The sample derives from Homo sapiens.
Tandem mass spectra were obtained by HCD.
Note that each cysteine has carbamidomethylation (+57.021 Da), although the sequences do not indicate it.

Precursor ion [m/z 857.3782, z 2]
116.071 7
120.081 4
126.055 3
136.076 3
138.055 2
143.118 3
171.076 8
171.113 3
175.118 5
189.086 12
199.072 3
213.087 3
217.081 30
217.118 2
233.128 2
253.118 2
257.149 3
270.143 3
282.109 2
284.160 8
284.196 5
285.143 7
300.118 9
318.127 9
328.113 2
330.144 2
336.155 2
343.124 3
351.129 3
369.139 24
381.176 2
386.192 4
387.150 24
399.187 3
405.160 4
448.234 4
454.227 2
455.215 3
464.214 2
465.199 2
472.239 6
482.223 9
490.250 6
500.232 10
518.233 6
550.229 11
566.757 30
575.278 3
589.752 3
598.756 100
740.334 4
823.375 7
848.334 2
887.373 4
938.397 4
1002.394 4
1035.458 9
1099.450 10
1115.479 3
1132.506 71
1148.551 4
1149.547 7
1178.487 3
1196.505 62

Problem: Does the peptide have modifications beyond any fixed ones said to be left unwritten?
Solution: Yes, record oxidation on M9.

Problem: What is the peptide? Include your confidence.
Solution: {"SETSLPPDM[Oxidation]YECLR": "99%"}

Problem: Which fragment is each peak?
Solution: 136.076: imm. Y, 175.118: y1, 189.086: a2, 199.072: b2-H2O, 213.087: internal PD, 217.081: b2, 300.118: b3-H2O, 318.127: b3, 387.150: b4-H2O, 405.160: b4, 448.234: y3, 500.232: b5-H2O, 518.233: y8-CH4SO++, 550.229: y8++, 566.757: y9-CH4SO++, 589.752: y9-H2O++, 598.756: y9++, 740.334: y5, 823.375: y6-CH4SO, 887.373: y6, 938.397: y7-CH4SO, 1002.394: y7, 1035.458: y8-CH4SO, 1099.450: y8, 1132.506: y9-CH4SO, 1178.487: y9-H2O, 1196.505: y9

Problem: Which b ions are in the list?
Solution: b2, b3 and b4.

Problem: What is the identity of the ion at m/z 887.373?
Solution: It is y6 at m/z 887.373: the last 6 residues (MYECLR), charge 1+.

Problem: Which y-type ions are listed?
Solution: y1, y3, y5, y6, y7, y8 and y9.